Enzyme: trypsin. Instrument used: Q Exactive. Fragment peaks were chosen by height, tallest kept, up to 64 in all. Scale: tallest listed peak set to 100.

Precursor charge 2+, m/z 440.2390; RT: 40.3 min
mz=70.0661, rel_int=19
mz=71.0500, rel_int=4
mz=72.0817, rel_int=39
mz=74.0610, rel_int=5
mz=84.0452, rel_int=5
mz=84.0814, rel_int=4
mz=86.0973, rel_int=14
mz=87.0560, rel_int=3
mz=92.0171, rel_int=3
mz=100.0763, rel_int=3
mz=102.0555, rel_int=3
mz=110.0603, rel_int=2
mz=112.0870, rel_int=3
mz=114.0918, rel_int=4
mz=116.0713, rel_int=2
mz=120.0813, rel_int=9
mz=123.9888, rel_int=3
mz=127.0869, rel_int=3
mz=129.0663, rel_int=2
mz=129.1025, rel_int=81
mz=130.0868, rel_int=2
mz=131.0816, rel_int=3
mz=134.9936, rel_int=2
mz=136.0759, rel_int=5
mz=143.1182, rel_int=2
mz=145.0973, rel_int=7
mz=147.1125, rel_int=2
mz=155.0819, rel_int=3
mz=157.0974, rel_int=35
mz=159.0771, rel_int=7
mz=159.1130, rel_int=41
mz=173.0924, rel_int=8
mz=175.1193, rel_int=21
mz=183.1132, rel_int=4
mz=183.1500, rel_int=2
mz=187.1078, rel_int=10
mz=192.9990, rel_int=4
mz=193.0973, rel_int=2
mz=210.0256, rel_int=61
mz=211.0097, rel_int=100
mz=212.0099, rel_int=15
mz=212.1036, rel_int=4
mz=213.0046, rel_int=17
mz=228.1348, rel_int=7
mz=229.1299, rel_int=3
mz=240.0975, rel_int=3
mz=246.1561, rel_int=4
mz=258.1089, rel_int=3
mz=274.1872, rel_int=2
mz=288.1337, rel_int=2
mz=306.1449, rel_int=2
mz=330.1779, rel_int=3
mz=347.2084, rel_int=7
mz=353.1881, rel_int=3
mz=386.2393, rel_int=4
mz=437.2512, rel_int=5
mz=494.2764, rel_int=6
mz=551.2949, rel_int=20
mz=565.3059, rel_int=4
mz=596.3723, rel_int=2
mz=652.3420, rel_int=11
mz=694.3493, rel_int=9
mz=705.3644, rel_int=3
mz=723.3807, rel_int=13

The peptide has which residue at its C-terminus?
Arginine [R].

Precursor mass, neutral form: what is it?
878.463 Da, the result of (m/z minus 1.00728) times 2.

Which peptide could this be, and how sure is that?
GVATGFTAR, probability 99%

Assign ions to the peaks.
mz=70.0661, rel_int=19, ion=unknown
mz=71.0500, rel_int=4, ion=unknown
mz=72.0817, rel_int=39, ion=immonium V
mz=74.0610, rel_int=5, ion=immonium T
mz=84.0452, rel_int=5, ion=unknown
mz=84.0814, rel_int=4, ion=unknown
mz=86.0973, rel_int=14, ion=unknown
mz=87.0560, rel_int=3, ion=unknown
mz=92.0171, rel_int=3, ion=unknown
mz=100.0763, rel_int=3, ion=unknown
mz=102.0555, rel_int=3, ion=unknown
mz=110.0603, rel_int=2, ion=unknown
mz=112.0870, rel_int=3, ion=immonium R-NH3
mz=114.0918, rel_int=4, ion=unknown
mz=116.0713, rel_int=2, ion=unknown
mz=120.0813, rel_int=9, ion=immonium F
mz=123.9888, rel_int=3, ion=unknown
mz=127.0869, rel_int=3, ion=unknown
mz=129.0663, rel_int=2, ion=unknown
mz=129.1025, rel_int=81, ion=a2
mz=130.0868, rel_int=2, ion=unknown
mz=131.0816, rel_int=3, ion=unknown
mz=134.9936, rel_int=2, ion=unknown
mz=136.0759, rel_int=5, ion=unknown
mz=143.1182, rel_int=2, ion=unknown
mz=145.0973, rel_int=7, ion=unknown
mz=147.1125, rel_int=2, ion=unknown
mz=155.0819, rel_int=3, ion=unknown
mz=157.0974, rel_int=35, ion=b2
mz=159.0771, rel_int=7, ion=unknown
mz=159.1130, rel_int=41, ion=unknown
mz=173.0924, rel_int=8, ion=unknown
mz=175.1193, rel_int=21, ion=y1
mz=183.1132, rel_int=4, ion=unknown
mz=183.1500, rel_int=2, ion=unknown
mz=187.1078, rel_int=10, ion=unknown
mz=192.9990, rel_int=4, ion=unknown
mz=193.0973, rel_int=2, ion=unknown
mz=210.0256, rel_int=61, ion=unknown
mz=211.0097, rel_int=100, ion=unknown
mz=212.0099, rel_int=15, ion=unknown
mz=212.1036, rel_int=4, ion=unknown
mz=213.0046, rel_int=17, ion=unknown
mz=228.1348, rel_int=7, ion=b3
mz=229.1299, rel_int=3, ion=y2-NH3
mz=240.0975, rel_int=3, ion=unknown
mz=246.1561, rel_int=4, ion=y2
mz=258.1089, rel_int=3, ion=unknown
mz=274.1872, rel_int=2, ion=unknown
mz=288.1337, rel_int=2, ion=int(TGF-H2O)
mz=306.1449, rel_int=2, ion=int(TGF)
mz=330.1779, rel_int=3, ion=y3-NH3
mz=347.2084, rel_int=7, ion=y3
mz=353.1881, rel_int=3, ion=y7-H2O++
mz=386.2393, rel_int=4, ion=unknown
mz=437.2512, rel_int=5, ion=unknown
mz=494.2764, rel_int=6, ion=y4
mz=551.2949, rel_int=20, ion=y5
mz=565.3059, rel_int=4, ion=unknown
mz=596.3723, rel_int=2, ion=unknown
mz=652.3420, rel_int=11, ion=y6
mz=694.3493, rel_int=9, ion=unknown
mz=705.3644, rel_int=3, ion=b8
mz=723.3807, rel_int=13, ion=y7

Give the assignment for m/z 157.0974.
m/z 157.0974 is b2: the first 2 residues (GV), charge 1+.

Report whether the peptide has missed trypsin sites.
Zero missed sites.

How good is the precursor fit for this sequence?
Compared with the calculated m/z (440.2378), the error amounts to +2.8 ppm.

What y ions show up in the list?
y1, y2, y3, y4, y5, y6 and y7.